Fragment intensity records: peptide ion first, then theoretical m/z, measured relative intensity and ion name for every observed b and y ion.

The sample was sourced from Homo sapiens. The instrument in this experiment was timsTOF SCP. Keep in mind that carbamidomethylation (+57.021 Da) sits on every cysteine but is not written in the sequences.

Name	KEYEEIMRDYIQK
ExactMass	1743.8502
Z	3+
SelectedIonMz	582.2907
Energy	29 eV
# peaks
mz=1324.657; height=27; ion=y10 | mz=808.885; height=100; ion=y12(2+) | mz=799.880; height=61; ion=b12(2+) | mz=792.377; height=38; ion=b6 | mz=744.364; height=55; ion=y11(2+) | mz=735.850; height=38; ion=b11(2+) | mz=679.308; height=44; ion=b10(2+) | mz=679.293; height=68; ion=b5 | mz=666.346; height=42; ion=y5 | mz=597.777; height=53; ion=b9(2+) |
mz=551.319; height=50; ion=y4 | mz=540.263; height=69; ion=b8(2+) | mz=275.171; height=41; ion=y2 | mz=258.145; height=56; ion=b2 | mz=147.113; height=5; ion=y1
$$$$

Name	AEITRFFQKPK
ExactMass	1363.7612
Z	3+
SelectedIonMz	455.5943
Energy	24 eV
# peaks
mz=794.456; height=57; ion=y6 | mz=718.388; height=34; ion=b6 | mz=647.388; height=29; ion=y5 | mz=647.369; height=100; ion=y10(2+) | mz=582.848; height=63; ion=y9(2+) | mz=526.306; height=72; ion=y8(2+) | mz=500.319; height=70; ion=y4
$$$$

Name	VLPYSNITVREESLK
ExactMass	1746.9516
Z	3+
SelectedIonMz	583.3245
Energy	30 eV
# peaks
mz=1438.754; height=6; ion=y12 | mz=961.531; height=48; ion=y8 | mz=860.484; height=21; ion=y7 | mz=801.430; height=32; ion=b14(2+) | mz=768.407; height=100; ion=y13(2+) | mz=719.880; height=82; ion=y12(2+) | mz=701.372; height=69; ion=b12(2+) | mz=638.349; height=14; ion=y11(2+) | mz=605.314; height=56; ion=y5 | mz=481.269; height=50; ion=y8(2+) |
mz=476.271; height=69; ion=y4 | mz=430.745; height=85; ion=y7(2+) | mz=347.229; height=82; ion=y3
$$$$

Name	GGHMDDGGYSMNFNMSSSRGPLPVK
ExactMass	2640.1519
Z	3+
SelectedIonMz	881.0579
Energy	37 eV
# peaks
mz=1130.012; height=43; ion=y21(2+) | mz=1027.589; height=30; ion=y10 | mz=1014.985; height=100; ion=y19(2+) | mz=890.310; height=17; ion=b9 | mz=853.525; height=59; ion=y8 | mz=613.203; height=59; ion=b6 | mz=611.716; height=66; ion=b12(2+) | mz=498.177; height=93; ion=b5 | mz=383.150; height=60; ion=b4 | mz=343.234; height=61; ion=y3
$$$$

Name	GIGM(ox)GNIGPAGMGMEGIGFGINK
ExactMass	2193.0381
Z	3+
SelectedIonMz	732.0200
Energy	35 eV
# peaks
mz=1129.513; height=34; ion=b13 | mz=1122.561; height=41; ion=y11 | mz=1072.491; height=59; ion=b12 | mz=1065.540; height=38; ion=y10 | mz=941.451; height=46; ion=b11 | mz=934.499; height=27; ion=y9 | mz=884.429; height=42; ion=b10 | mz=805.457; height=38; ion=y8 | mz=768.371; height=58; ion=y16(2+) | mz=748.435; height=24; ion=y7 |
mz=716.340; height=16; ion=b8 | mz=659.318; height=100; ion=b7 | mz=635.351; height=62; ion=y6 | mz=578.330; height=41; ion=y5 | mz=546.234; height=42; ion=b6 | mz=533.273; height=56; ion=y10(2+) | mz=431.261; height=58; ion=y4 | mz=375.170; height=53; ion=b4
$$$$

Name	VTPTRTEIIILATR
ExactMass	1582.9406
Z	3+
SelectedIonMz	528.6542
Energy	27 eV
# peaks
mz=1011.583; height=42; ion=b9 | mz=898.499; height=48; ion=b8 | mz=799.540; height=35; ion=y7 | mz=742.943; height=43; ion=y13(2+) | mz=692.420; height=100; ion=y12(2+) | mz=686.456; height=28; ion=y6 | mz=593.369; height=55; ion=y10(2+) | mz=573.372; height=48; ion=y5 | mz=460.288; height=32; ion=y4 | mz=449.753; height=11; ion=b8(2+) |
mz=347.204; height=51; ion=y3
$$$$

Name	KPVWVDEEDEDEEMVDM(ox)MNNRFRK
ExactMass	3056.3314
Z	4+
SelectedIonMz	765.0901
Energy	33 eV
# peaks
mz=1342.580; height=74; ion=b11 | mz=1227.553; height=16; ion=b10 | mz=1102.456; height=47; ion=y17(2+) | mz=1098.510; height=63; ion=b9 | mz=1037.935; height=41; ion=y16(2+) | mz=983.483; height=55; ion=b8 | mz=915.900; height=45; ion=y14(2+) | mz=915.891; height=37; ion=b15(2+) | mz=858.387; height=49; ion=y13(2+) | mz=854.441; height=51; ion=b7 |
mz=793.865; height=51; ion=y12(2+) | mz=736.315; height=71; ion=b12(2+) | mz=729.344; height=60; ion=y11(2+) | mz=725.398; height=63; ion=b6 | mz=671.794; height=64; ion=b11(2+) | mz=663.824; height=76; ion=y10(2+) | mz=614.290; height=53; ion=y9(2+) | mz=614.280; height=97; ion=b10(2+) | mz=610.371; height=68; ion=b5 | mz=556.776; height=63; ion=y8(2+) |
mz=549.759; height=59; ion=b9(2+) | mz=511.303; height=65; ion=b4 | mz=492.245; height=63; ion=b8(2+) | mz=450.282; height=28; ion=y3 | mz=325.223; height=100; ion=b3
$$$$